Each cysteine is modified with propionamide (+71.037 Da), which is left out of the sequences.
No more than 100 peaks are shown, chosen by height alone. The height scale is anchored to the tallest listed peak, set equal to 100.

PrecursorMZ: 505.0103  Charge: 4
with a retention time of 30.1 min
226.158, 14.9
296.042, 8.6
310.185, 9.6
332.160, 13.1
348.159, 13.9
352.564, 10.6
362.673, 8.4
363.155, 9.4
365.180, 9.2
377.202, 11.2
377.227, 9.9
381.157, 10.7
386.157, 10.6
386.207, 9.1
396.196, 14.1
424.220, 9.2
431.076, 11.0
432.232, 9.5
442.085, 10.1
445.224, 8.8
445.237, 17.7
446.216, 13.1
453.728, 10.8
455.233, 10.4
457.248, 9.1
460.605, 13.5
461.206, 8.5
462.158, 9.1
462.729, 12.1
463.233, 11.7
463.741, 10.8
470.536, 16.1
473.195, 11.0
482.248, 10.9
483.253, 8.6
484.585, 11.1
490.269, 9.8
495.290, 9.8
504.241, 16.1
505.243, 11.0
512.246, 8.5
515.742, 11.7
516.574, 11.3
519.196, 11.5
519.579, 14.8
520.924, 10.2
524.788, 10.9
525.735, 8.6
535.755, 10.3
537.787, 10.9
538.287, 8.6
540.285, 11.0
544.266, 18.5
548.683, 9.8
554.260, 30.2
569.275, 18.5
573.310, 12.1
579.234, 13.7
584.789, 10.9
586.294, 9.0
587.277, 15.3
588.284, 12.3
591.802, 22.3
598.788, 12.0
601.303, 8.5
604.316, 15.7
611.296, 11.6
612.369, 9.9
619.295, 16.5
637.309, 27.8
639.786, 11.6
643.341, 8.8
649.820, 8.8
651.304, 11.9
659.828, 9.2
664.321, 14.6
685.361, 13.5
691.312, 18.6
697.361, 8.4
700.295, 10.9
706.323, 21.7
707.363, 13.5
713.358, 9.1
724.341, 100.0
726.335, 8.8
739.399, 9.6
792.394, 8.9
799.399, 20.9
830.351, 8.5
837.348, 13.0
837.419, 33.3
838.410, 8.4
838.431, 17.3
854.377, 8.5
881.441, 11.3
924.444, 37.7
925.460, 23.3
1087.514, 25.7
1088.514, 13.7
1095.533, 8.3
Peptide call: QKPSYVNLYSISHEHSK (strong)
Modifications: none
Calculated mass: 2016.0065 Da
Precursor mass error: +2.8 ppm
Share of listed intensity explained: 37%
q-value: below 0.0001
Protein match: Protein ZNF365 (ZNF365, Q70YC5)
Location: 94-110
Protein's organism: Homo sapiens
Stretches of unproven order: Q1-Y5, V6-L8, H13-K17
Labelled peaks: 348.159 [internal-PSY], 362.673 [y6^2], 424.220 [b4-17], 453.728 [y8-18^2], 457.248 [b8-17^2], 462.729 [y8^2], 463.233 [y8^2 iso1], 490.269 [internal-YVNL], 535.755 [y9-17^2], 544.266 [y9^2], 586.294 [b5-18], 587.277 [b5-17], 591.802 [y10-18^2], 604.316 [b5], 619.295 [y5-18], 637.309 [y5], 685.361 [b6-18], 706.323 [y6-18], 707.363 [y12^2], 724.341 [y6], 799.399 [b7-18], 837.419 [y7], 924.444 [y8], 1087.514 [y9], 1088.514 [y9 iso1]

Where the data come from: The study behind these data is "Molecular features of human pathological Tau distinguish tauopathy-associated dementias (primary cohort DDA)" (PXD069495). The sample was sourced from Homo sapiens. Recorded for this sample: material: cerebral cortex; clinical group: chronic traumatic encephalopathy; extract: sarkosyl-insoluble fraction. Proteins were cut into peptides with trypsin. The instrument in this experiment was timsTOF Pro.